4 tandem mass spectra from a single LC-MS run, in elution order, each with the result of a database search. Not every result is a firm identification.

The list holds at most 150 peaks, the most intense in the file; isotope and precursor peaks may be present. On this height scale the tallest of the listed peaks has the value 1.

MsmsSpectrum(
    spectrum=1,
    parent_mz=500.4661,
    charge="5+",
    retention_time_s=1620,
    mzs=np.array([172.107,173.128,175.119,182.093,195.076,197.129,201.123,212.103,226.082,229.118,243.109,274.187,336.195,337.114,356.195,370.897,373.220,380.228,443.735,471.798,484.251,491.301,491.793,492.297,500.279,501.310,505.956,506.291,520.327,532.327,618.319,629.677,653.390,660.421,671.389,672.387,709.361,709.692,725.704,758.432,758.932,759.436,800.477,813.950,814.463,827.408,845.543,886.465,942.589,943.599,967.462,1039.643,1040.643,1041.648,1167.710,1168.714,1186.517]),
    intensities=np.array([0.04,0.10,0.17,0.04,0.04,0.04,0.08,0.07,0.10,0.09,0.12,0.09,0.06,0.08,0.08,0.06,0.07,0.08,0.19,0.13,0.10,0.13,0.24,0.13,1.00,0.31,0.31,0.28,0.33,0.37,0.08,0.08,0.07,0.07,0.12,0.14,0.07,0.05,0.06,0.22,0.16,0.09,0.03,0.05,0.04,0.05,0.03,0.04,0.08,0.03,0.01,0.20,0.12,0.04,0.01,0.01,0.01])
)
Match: LGANQENQQPNHQPPGKKPFLR
P(correct): 90%
Modifications: none; Elemental formula: C109H172N36O32; Precursor error: +0.1 ppm; Bond coverage: 10 of 21; Order not shown by the fragments: L1-N4, E6-Q9, P10-H12, G16-K17, P19-L21
Explained peaks: 532.327 is y(4) | 520.327 is y(9)^2+ | 505.956 is y(13)^3+ | 506.291 is y(13)^3+ M+1 | 758.432 is y(13)^2+ | 1039.643 is y(9) | 175.119 is y(1) | 758.932 is y(13)^2+ M+1 | 471.798 is y(8)^2+ | 243.109 is int(NQ) | 1040.643 is y(9) M+1 | 484.251 is b(5) | 759.436 is y(13)^2+ M+2 | 942.589 is y(8) | 380.228 is int(PPGK) | 356.195 is b(4) | 212.103 is int(PN) | 660.421 is y(5) | 813.950 is y(14)-NH3^2+ | 1041.648 is y(9) M+2 | 943.599 is y(8) M+1 | 845.543 is y(7) | 1168.714 is y(10) M+1 | 1167.710 is y(10)

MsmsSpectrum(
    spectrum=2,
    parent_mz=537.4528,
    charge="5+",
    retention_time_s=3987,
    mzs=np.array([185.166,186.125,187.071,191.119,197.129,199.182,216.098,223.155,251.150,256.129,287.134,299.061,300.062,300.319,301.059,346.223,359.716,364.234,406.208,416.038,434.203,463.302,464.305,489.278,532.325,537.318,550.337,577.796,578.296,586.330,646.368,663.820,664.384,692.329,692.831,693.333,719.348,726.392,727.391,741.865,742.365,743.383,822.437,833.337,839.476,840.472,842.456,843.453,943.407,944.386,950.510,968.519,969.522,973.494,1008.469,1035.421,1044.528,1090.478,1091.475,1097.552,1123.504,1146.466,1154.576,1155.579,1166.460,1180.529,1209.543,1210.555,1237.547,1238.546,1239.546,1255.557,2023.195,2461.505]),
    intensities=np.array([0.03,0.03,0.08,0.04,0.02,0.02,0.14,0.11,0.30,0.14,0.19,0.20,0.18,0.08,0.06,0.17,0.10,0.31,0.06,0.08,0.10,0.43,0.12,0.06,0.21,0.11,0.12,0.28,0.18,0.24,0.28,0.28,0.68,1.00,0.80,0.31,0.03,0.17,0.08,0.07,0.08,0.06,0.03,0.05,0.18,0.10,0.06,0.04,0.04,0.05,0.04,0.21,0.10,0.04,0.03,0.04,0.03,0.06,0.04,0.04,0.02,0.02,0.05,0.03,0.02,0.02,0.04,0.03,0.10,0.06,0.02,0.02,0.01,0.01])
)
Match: SQAFIEMETREDAMAMVDHCLKK
P(correct): 90%
Modifications: none; Elemental formula: C112H183N31O37S4; Precursor error: +0.1 ppm; Bond coverage: 7 of 22; Order not shown by the fragments: S1-Q2, I5-M14, D18-K23
Explained peaks: 287.134 is b(3) | 216.098 is b(2) | 434.203 is b(4) | 743.383 is y(6) | 406.208 is a(4) | 842.456 is y(7) | 973.494 is y(8) | 843.453 is y(7) M+1 | 1044.528 is y(9)
Likely interfering peptide: HLLVSNVGGDGEEIERFFK [z=4] - 251.150 is b(2) | 364.234 is b(3) | 463.302 is b(4) | 550.337 is b(5) | 726.392 is y(5) | 839.476 is y(6) | 968.519 is y(7) | 1154.576 is y(9)

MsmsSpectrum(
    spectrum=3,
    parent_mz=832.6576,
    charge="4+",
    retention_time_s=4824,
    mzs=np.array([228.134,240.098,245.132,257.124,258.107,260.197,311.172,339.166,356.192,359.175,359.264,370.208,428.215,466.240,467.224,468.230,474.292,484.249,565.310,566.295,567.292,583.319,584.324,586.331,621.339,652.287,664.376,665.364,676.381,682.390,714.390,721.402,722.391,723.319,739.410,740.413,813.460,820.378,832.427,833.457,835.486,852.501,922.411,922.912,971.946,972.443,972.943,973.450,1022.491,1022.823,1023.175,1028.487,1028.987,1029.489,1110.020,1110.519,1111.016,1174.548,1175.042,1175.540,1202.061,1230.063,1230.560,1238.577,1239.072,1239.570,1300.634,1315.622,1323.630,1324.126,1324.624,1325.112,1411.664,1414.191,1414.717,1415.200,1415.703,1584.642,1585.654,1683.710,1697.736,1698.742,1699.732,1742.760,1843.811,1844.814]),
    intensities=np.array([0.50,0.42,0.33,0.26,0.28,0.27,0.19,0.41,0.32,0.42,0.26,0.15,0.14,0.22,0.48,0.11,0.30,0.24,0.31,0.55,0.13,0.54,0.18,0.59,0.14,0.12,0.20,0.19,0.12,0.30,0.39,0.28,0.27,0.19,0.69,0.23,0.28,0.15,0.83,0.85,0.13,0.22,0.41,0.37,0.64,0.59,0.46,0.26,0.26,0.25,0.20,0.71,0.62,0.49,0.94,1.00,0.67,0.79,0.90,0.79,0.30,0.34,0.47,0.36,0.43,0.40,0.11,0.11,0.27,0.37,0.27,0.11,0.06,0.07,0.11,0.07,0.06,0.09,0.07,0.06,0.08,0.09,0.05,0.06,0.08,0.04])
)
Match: QQVQVVGLQEYLVTCADDVIKM[Oxidation]INMGSACR
P(correct): 50%
Lower-ranked matches: QQVQVVGLQEYLVTCADDVIKMINM[Oxidation]GSACR (confidence 40%)
Explained peaks, taking the likeliest candidate: 1110.519 is y(20)^2+ M+1 | 1110.020 is y(20)^2+ | 1175.042 is y(21)^2+ M+1 | 1174.548 is y(21)^2+ | 1175.540 is y(21)^2+ M+2 | 1028.487 is y(19)^2+ | 739.410 is b(7) | 1111.016 is y(20)^2+ M+2 | 971.946 is y(18)^2+ | 1028.987 is y(19)^2+ M+1 | 972.443 is y(18)^2+ M+1 | 566.295 is b(5)-NH3 | 583.319 is b(5) | 228.134 is int(QV) | 1029.489 is y(19)^2+ M+2 | 467.224 is b(4)-NH3 | 1230.560 is y(22)-NH3^2+ M+1 | 972.943 is y(18)^2+ M+2 | 1239.072 is y(22)^2+ M+1 | 359.175 is int(INM) | 240.098 is b(2)-NH3 | 922.411 is y(17)^2+ | 339.166 is b(3)-NH3 | 1239.570 is y(22)^2+ M+2 | 922.912 is y(17)^2+ M+1 | 1324.126 is y(24)^2+ M+1 | 1238.577 is y(22)^2+ | 1230.063 is y(22)-NH3^2+ | 356.192 is b(3) | 565.310 is b(5)-H2O | 682.390 is b(6) | 258.107 is int(QE) | 721.402 is b(7)-H2O | 1324.624 is y(24)^2+ M+2 | 1323.630 is y(24)^2+ | 722.391 is b(7)-NH3 | 257.124 is b(2) | 973.450 is y(18)^2+ M+3 | 484.249 is b(4) | 740.413 is b(7) M+1 | 852.501 is b(8) | 466.240 is b(4)-H2O | 664.376 is b(6)-H2O | 665.364 is b(6)-NH3 | 584.324 is b(5) M+1 | 820.378 is y(15)^2+ | 428.215 is int(GLQE) | 468.230 is b(4)-NH3 M+1 | 1843.811 is y(17) | 1414.191 is y(26)-NH3^2+ | 1742.760 is y(16) | 1844.814 is y(17) M+1

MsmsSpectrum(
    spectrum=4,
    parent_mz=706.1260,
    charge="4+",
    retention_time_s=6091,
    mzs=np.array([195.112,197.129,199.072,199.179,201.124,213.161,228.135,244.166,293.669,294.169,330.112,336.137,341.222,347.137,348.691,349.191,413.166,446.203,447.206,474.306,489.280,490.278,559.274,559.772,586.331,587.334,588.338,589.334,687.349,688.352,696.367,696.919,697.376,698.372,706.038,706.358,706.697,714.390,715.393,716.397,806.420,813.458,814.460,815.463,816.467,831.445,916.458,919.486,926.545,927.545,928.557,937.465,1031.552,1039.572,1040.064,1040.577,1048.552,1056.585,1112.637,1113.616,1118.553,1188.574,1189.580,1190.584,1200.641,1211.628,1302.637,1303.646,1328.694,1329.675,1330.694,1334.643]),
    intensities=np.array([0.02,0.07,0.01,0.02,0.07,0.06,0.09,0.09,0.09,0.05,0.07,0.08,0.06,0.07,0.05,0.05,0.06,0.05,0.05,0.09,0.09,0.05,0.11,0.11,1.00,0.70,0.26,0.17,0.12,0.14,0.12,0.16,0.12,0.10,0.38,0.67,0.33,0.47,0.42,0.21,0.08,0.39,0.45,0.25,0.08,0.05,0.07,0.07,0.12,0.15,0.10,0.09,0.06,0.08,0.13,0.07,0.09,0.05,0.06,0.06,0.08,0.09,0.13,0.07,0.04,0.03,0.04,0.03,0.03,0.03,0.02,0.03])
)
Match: MFGVPVVVAVNVFKTDTDAELDLVSR
P(correct): 90%
Modifications: none; Elemental formula: C127H205N31O39S; Precursor error: +0.6 ppm; Bond coverage: 7 of 25; Order not shown by the fragments: M1-G3, V4-N11, V12-K14, T15-D16, T17-A19, E20-L21, L23-R26
Explained peaks: 813.458 is y(7)-H2O | 589.334 is y(5) | 474.306 is y(4) | 336.137 is b(3) | 1118.553 is y(10) | 1113.616 is b(11) | 831.445 is y(7) | 1334.643 is y(12)

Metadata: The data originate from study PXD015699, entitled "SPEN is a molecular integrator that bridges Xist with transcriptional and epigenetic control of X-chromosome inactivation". The sample material stems from Mus musculus. The sample: material: nuclear extract; extract: GFP-trap immunoprecipitate. Proteolytic enzyme: trypsin. Fragmentation by HCD; spectra measured on Q Exactive HF-X.